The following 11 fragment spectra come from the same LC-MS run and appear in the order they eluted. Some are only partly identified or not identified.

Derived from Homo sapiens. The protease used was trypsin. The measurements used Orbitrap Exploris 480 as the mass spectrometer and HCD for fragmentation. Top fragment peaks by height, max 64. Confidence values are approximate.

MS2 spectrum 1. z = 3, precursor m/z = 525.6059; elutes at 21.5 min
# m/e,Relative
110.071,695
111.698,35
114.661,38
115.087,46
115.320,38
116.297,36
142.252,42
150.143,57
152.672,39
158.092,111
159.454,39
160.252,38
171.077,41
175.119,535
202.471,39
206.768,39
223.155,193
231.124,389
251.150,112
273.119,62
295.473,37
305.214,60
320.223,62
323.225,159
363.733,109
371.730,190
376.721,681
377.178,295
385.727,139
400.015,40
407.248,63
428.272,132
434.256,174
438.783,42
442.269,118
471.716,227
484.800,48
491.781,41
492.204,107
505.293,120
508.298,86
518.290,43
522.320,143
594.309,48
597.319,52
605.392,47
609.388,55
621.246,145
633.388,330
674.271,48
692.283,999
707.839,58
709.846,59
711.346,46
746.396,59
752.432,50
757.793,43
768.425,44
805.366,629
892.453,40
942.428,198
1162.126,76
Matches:
1. EAK[TMTpro]HIAEDSDR (very strong)
Elemental formula: C59[13C]7H108N18[15N]2O24
Intensity explained: 66%
Cleavages seen: 7 of 10
Source protein: Tropomyosin beta chain (TPM2, P07951)
Species: Homo sapiens
Order not shown by the fragments: E1-K3, S9-D10
Labelled peaks: y6 (692.283) | Imm-H (110.071) | b4-H2O++ (376.721) | y7 (805.366) | y1 (175.119) | b3 (633.388) | y3 (377.178) | y8++ (471.716) | y8 (942.428) | int(HI-CO) (223.155) | y5 (621.246) | b4++ (385.727) | b5++ (442.269) | int(HI) (251.150) | y1-NH3 (158.092) | y4 (492.204) | y2-NH3 (273.119) | tag ion (305.214) | b4-H2O (752.432) | y6-H2O (674.271) | a3 (605.392)

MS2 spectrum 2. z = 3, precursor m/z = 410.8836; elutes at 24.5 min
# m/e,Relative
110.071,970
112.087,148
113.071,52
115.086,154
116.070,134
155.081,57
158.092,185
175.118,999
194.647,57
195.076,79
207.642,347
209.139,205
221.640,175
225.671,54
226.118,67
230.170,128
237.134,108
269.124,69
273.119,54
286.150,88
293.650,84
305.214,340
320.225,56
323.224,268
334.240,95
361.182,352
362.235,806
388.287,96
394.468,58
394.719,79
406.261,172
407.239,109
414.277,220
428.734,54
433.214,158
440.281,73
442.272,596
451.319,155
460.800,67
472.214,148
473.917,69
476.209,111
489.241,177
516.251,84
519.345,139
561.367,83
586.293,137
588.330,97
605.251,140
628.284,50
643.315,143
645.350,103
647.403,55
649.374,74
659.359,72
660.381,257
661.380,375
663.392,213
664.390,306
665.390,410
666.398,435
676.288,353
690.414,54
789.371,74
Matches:
1. [TMTpro]-GPEGPQGQ[Deamidated]R (strong)
Elemental formula: C45[13C]7H84N14[15N]2O18
Intensity explained: 32%
Cleavages seen: 6 of 8
Source protein: Collagen alpha-2(V) chain (COL5A2, P05997)
Species: Homo sapiens
Order not shown by the fragments: P2-E3, G7-Q8
Labelled peaks: y1 (175.118) | b1 (362.235) | y3 (361.182) | tag ion (305.214) | y1-NH3 (158.092) | y4 (489.241) | Imm-R-NH3 (112.087) | y4-NH3 (472.214) | y6 (643.315) | y5 (586.293) | b4 (645.350) | b3 (588.330) | a1 (334.240) | y2-H2O (286.150) | y5++ (293.650)
Probably co-isolated: [TMTpro]-HIAEDADR (3+, m/z 410.88): y4 (476.209) | y5 (605.251) | y6 (676.288) | y7 (789.371)

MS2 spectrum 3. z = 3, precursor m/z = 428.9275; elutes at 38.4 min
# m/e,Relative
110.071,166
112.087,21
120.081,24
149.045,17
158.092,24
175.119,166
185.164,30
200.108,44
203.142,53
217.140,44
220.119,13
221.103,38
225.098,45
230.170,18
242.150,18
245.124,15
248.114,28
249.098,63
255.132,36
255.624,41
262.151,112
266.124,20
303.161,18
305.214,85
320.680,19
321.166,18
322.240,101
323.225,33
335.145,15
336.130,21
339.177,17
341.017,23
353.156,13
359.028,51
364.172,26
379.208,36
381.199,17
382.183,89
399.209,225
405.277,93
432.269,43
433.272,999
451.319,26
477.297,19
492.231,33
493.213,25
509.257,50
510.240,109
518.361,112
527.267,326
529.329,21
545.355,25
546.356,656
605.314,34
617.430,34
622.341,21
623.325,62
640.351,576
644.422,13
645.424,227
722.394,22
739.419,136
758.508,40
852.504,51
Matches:
1. [TMTpro]-QLVLQHSR (very strong)
Elemental formula: C50[13C]7H98N16[15N]2O15
Intensity explained: 85%
Cleavages seen: 7 of 7
Source protein: Transforming growth factor-beta-induced protein ig-h3 (TGFBI, Q15582)
Species: Homo sapiens
Order not shown by the fragments: none
Labelled peaks: b1 (433.272) | b2 (546.356) | y5 (640.351) | y4 (527.267) | b3 (645.424) | y3 (399.209) | Imm-H (110.071) | y1 (175.119) | y6 (739.419) | a2 (518.361) | y2 (262.151) | y4-NH3 (510.240) | a1 (405.277) | y3-NH3 (382.183) | tag ion (305.214) | y5-NH3 (623.325) | y7 (852.504) | y4-H2O (509.257) | int(HS) (225.098) | y3++ (200.108) | y4-NH3++ (255.624) | b4 (758.508) | y4-H2O++ (255.132) | int(LQH) (379.208) | a3 (617.430) | y1-NH3 (158.092) | y6-NH3 (722.394) | Imm-R-NH3 (112.087) | y5-H2O (622.341) | b2-NH3 (529.329) | int(QH) (266.124) | y5++ (320.680) | int(LQ) (242.150) | y3-H2O (381.199) | int(QHS-H2O) (335.145) | y2-NH3 (245.124) | int(QHS) (353.156)

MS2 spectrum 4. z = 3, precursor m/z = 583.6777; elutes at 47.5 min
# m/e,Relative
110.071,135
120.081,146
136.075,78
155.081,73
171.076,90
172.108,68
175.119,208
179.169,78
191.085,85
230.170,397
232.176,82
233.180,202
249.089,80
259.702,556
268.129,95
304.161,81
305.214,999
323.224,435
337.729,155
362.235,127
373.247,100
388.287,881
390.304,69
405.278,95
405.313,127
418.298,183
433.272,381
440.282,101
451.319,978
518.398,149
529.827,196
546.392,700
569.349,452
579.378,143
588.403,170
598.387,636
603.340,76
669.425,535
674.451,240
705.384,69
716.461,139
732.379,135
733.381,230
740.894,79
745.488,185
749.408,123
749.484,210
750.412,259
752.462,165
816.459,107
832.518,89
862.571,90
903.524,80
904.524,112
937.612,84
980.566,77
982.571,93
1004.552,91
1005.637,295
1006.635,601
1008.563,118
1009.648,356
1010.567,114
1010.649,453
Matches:
1. K[TMTpro]IQASTM[Oxidation]AFK[TMTpro] (strong)
Elemental formula: C66[13C]14H135N15[15N]4O21S
Intensity explained: 36%
Cleavages seen: 8 of 9
Source protein: Transgelin-2 (TAGLN2, P37802)
Species: Homo sapiens
Order not shown by the fragments: K1-I2
Labelled peaks: tag ion (305.214) | y1 (451.319) | b2 (546.392) | y2 (598.387) | y3 (669.425) | b3 (674.451) | b4 (745.488) | y4-CH4SO (752.462) | b3++ (337.729) | a2 (518.398) | Imm-F (120.081) | a1 (405.313) | y4 (816.459) | b4++ (373.247) | b5 (832.518)

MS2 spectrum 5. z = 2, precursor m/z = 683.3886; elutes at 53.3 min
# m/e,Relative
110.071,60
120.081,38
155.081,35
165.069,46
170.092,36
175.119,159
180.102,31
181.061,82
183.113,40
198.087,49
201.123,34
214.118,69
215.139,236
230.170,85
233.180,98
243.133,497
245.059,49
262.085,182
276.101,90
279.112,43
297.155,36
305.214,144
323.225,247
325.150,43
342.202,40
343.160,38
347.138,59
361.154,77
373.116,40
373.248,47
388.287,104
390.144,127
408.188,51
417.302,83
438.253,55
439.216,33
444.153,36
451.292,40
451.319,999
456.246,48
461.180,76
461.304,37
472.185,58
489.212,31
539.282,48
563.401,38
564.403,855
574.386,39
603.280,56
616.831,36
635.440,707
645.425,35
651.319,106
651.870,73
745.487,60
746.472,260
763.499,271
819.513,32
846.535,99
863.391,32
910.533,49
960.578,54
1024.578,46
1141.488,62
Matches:
1. LEVNM[Oxidation]QALK[TMTpro] (very strong)
Elemental formula: C53[13C]7H105N13[15N]2O18S
Intensity explained: 71%
Cleavages seen: 7 of 8
Source protein: Myosin-11 (MYH11, P35749)
Species: Homo sapiens
Order not shown by the fragments: L1-E2
Labelled peaks: y1 (451.319) | y2 (564.403) | y3 (635.440) | b2 (243.133) | y4 (763.499) | y4-NH3 (746.472) | a2 (215.139) | int(NM[Oxidation]) (262.085) | tag ion (305.214) | int(NM[Oxidation]Q) (390.144) | y5-CH4SO (846.535) | int(M[Oxidation]Q) (276.101) | int(VNM[Oxidation]) (361.154) | int(NM[Oxidation]QA) (461.180) | int(VN) (214.118) | y4-H2O (745.487) | int(M[Oxidation]QA) (347.138) | b5 (603.280) | y6-CH4SO (960.578) | y5 (910.533) | b4 (456.246) | b5-CH4SO (539.282) | y6 (1024.578) | int(EVN-H2O) (325.150) | b3 (342.202) | int(EVN) (343.160) | b4-NH3 (439.216) | int(VNM[Oxidation]Q) (489.212)

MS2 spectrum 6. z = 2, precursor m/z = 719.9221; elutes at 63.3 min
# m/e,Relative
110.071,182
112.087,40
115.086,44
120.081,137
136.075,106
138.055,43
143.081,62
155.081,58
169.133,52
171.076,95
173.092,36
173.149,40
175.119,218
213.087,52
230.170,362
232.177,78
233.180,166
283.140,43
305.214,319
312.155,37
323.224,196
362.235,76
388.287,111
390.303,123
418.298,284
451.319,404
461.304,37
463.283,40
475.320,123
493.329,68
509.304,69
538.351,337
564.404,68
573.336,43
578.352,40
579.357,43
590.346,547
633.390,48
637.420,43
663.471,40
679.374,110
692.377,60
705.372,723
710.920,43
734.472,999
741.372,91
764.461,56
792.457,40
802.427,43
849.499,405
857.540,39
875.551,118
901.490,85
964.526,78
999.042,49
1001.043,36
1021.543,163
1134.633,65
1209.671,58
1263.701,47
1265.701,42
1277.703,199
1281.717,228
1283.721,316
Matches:
1. [TMTpro]-LGN[Deamidated]N[Deamidated]PVSK[TMTpro] (very strong)
Elemental formula: C51[13C]14H109N11[15N]4O20
Intensity explained: 53%
Cleavages seen: 7 of 7
Source protein: Apolipoprotein B-100 (APOB, P04114)
Species: Homo sapiens
Order not shown by the fragments: none
Labelled peaks: y4 (734.472) | b4 (705.372) | b3 (590.346) | y5 (849.499) | y1 (451.319) | y2 (538.351) | tag ion (305.214) | b1 (418.298) | y7 (1021.543) | b2 (475.320) | a1 (390.303) | b6 (901.490) | y6 (964.526) | int(N[Deamidated]P) (213.087) | precursor-H2O++ (710.920) | y3 (637.420) | b5 (802.427) | int(N[Deamidated]PV) (312.155)

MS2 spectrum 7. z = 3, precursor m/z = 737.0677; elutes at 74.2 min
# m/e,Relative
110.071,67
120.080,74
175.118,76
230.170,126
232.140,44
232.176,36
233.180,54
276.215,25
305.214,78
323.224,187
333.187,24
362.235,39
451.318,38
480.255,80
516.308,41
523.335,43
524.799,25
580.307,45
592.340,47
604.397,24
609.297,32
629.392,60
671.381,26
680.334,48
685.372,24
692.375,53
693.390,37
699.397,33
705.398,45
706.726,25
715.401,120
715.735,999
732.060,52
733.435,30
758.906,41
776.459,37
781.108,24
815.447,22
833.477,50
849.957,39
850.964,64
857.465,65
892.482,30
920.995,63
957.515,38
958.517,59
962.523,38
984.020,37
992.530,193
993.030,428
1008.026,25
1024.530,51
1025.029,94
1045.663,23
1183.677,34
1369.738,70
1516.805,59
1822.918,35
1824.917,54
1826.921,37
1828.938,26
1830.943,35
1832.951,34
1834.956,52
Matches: no peptide assigned

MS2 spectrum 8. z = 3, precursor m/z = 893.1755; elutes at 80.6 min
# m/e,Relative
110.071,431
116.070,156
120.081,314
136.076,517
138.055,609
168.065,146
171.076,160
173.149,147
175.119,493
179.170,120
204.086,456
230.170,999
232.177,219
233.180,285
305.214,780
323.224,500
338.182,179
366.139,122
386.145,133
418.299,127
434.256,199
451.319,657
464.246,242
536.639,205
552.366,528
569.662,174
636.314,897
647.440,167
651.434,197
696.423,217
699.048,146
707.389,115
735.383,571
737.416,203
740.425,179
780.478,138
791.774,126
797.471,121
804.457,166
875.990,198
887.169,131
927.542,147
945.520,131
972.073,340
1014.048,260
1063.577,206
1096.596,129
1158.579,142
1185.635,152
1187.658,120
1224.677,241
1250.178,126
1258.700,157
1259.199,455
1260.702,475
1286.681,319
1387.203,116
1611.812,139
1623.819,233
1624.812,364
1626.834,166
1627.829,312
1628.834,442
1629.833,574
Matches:
1. [TMTpro]-ESDVPLK[TMTpro]TEE[Methyl]FEVTK[TMTpro] (very weak)
Labelled peaks: b3 (636.314) | tag ion (305.214) | y1 (451.319) | b4 (735.383) | y2 (552.366) | y11++ (972.073) | Imm-F (120.081) | b12++ (1014.048) | b13++ (1063.577) | b1 (434.256) | b10++ (875.990) | y3 (651.434) | int(LK[TMTpro]T) (647.440) | b9++ (804.457) | y5 (927.542) | y4 (780.478) | b6 (945.520) | precursor-H2O+++ (887.169) | a4 (707.389)

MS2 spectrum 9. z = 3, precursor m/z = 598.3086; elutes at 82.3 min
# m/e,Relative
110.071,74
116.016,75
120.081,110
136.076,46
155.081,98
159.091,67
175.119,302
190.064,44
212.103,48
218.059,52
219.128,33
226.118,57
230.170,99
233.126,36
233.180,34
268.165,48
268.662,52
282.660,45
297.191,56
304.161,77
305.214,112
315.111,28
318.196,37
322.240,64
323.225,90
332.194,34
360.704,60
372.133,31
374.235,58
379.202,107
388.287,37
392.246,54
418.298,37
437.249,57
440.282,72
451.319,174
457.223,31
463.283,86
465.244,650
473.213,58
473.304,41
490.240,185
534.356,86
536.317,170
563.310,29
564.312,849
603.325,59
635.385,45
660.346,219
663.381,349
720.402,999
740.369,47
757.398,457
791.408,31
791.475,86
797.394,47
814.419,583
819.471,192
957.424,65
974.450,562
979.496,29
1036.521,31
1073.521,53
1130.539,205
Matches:
1. [TMTpro]-C[Carbamidomethyl]VVGVC[Carbamidomethyl]GPGLWER (very strong)
Elemental formula: C72[13C]7H126N20[15N]2O21S2
Intensity explained: 80%
Cleavages seen: 12 of 12
Source protein: Extracellular superoxide dismutase [Cu-Zn] (SOD3, P08294)
Species: Homo sapiens
Order not shown by the fragments: none
Labelled peaks: b4 (720.402) | b2 (564.312) | b1 (465.244) | y7 (814.419) | y8 (974.450) | y6 (757.398) | b3 (663.381) | y1 (175.119) | y5 (660.346) | y10 (1130.539) | b5 (819.471) | y3 (490.240) | a2 (536.317) | tag ion (305.214) | y6++ (379.202) | int(GP) (155.081) | a5 (791.475) | y2 (304.161) | Imm-W (159.091) | y8-NH3 (957.424) | y4 (603.325) | y3-NH3 (473.213) | a1 (437.249) | y9 (1073.521) | int(C[Carbamidomethyl]G) (218.059) | int(PGL) (268.165) | int(GPG) (212.103) | y7-NH3 (797.394) | y6-NH3 (740.369) | a3 (635.385) | int(C[Carbamidomethyl]G-CO) (190.064) | int(C[Carbamidomethyl]GPG) (372.133) | b7 (1036.521) | b6 (979.496) | int(C[Carbamidomethyl]GP) (315.111)

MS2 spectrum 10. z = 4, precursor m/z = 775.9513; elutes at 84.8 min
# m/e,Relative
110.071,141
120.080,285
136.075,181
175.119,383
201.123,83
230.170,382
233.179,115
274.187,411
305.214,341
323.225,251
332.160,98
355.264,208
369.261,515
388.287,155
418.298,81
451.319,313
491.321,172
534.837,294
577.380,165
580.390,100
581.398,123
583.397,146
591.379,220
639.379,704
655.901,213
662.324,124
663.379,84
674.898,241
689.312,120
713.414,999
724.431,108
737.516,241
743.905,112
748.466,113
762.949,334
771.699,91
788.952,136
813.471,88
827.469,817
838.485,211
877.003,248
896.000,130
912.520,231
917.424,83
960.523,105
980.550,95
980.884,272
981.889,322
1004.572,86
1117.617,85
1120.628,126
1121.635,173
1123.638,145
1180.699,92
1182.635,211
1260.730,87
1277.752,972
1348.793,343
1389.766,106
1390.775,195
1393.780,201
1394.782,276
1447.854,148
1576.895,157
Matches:
1. [TMTpro]-K[TMTpro]PFSIEDVEVAPPK[TMTpro]AYE[Methyl]VR (strong)
Elemental formula: C125[13C]21H233N27[15N]6O39
Intensity explained: 68%
Cleavages seen: 13 of 18
Source protein: All-trans-retinol dehydrogenase [NAD(+)] ADH1B (ADH1B, P00325)
Species: Homo sapiens
Order not shown by the fragments: P2-F3, P13-E17
Labelled peaks: b7++ (713.414) | y8 (1277.752) | b9++ (827.469) | y8++ (639.379) | b1++ (369.261) | y2 (274.187) | y1 (175.119) | y9 (1348.793) | tag ion (305.214) | b8++ (762.949) | b4++ (534.837) | Imm-F (120.080) | b10++ (877.003) | y9++ (674.898) | b1 (737.516) | b11++ (912.520) | b5++ (591.379) | b6++ (655.901) | y18++ (1182.635) | y12++ (838.485) | Imm-Y (136.075) | b3++ (491.321) | y11 (1576.895) | y10 (1447.854) | y11++ (788.952) | y13++ (896.000) | int(PFSIED) (689.312) | y10++ (724.431) | y14++ (960.523) | int(PFS) (332.160) | y7 (1180.699) | precursor-NH3++++ (771.699) | y8-NH3 (1260.730) | int(PPK[TMTpro]AYE[Methyl]) (1004.572) | int(SI) (201.123)

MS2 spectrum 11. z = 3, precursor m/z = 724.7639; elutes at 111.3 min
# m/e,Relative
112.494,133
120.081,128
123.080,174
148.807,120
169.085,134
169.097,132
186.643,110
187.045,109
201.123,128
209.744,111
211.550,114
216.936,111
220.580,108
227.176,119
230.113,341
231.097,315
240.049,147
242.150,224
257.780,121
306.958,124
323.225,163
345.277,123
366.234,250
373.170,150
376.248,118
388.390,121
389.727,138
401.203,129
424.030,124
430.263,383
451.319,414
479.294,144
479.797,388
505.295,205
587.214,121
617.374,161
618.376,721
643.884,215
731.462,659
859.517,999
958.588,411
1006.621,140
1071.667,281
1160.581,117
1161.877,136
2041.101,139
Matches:
1. [TMTpro]-AELLQVLQSLEAVLIQT (strong)
Elemental formula: C92[13C]7H171N21[15N]2O30
Intensity explained: 47%
Cleavages seen: 7 of 16
Source protein: Basement membrane-specific heparan sulfate proteoglycan core protein (HSPG2, P98160)
Species: Homo sapiens
Order not shown by the fragments: Q8-T17
Labelled peaks: b5 (859.517) | b3 (618.376) | b4 (731.462) | b6 (958.588) | y2-H2O (230.113) | y2-NH3 (231.097) | b7 (1071.667) | int(LQ) (242.150) | b2 (505.295) | int(SLEA) (401.203) | int(SL) (201.123) | int(LL) (227.176) | b1 (376.248)